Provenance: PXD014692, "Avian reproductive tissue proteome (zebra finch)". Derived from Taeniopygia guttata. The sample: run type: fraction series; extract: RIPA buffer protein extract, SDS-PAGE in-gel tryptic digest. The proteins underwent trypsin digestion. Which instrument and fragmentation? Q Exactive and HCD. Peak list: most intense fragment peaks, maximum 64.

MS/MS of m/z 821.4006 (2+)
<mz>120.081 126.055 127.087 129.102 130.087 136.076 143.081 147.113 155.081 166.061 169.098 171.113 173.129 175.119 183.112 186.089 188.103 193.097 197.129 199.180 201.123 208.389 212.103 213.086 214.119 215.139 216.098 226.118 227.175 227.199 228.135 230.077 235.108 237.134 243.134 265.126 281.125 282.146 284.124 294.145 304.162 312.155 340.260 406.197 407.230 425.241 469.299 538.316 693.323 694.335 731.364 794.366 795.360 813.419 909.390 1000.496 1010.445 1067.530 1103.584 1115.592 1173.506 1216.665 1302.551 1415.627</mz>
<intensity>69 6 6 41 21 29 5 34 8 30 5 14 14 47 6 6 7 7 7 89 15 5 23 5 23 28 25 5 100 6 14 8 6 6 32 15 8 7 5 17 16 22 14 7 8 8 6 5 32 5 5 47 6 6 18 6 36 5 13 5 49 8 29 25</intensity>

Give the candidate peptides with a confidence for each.
LLLEYTDTPYQ[Deamidated]ER
Confidence in the match: probable, 95%
Runners-up: none close

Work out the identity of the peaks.
136.076 is imm Y, 175.119 is y1, 199.180 is a2, 215.139 is LE-CO internal, 227.175 is b2, 243.134 is LE internal, 304.162 is y2, 340.260 is b3, 406.197 is LEY internal, 469.299 is b4, 693.323 is y5, 794.366 is y6, 909.390 is y7, 1010.445 is y8, 1173.506 is y9, 1302.551 is y10, 1415.627 is y11

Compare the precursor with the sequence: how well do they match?
The m/z calculates to 821.4040, so the error is -4.1 ppm.

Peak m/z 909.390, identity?
The ion y7 gives the peak at m/z 909.390; it corresponds to the last 7 residues (DTPYQER), charge 1+.